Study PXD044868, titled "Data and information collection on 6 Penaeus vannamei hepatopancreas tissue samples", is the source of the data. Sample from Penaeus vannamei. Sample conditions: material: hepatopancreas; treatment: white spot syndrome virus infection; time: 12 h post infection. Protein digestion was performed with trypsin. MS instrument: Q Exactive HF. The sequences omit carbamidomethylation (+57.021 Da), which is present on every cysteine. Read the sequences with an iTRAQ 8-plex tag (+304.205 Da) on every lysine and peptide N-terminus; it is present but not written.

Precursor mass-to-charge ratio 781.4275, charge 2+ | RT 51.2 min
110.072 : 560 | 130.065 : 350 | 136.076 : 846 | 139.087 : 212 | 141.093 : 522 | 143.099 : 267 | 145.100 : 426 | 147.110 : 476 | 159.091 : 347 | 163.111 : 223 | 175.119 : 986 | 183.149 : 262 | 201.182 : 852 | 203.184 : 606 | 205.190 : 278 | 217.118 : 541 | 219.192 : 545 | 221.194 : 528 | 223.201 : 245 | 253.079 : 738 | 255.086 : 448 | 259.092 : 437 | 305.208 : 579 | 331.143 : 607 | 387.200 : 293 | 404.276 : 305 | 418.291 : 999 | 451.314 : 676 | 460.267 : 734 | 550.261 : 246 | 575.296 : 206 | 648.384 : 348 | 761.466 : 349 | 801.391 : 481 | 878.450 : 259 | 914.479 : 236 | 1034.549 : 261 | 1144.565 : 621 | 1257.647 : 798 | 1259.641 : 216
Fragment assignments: {"W immonium": 159.091, "y1": 175.119, "b1": 418.291, "y3": 460.267, "y4": 575.296, "b3": 648.384, "b4": 761.466, "y6": 801.391, "y7": 914.479, "y9": 1144.565}
Putative peptide: LTELPEN[+0.9840]VWR [0.98]
Monoisotopic mass: 1560.8455 Da
Precursor mass error: -3.2 ppm
Intensity explained: 28%
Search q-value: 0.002
Organism: Penaeus vannamei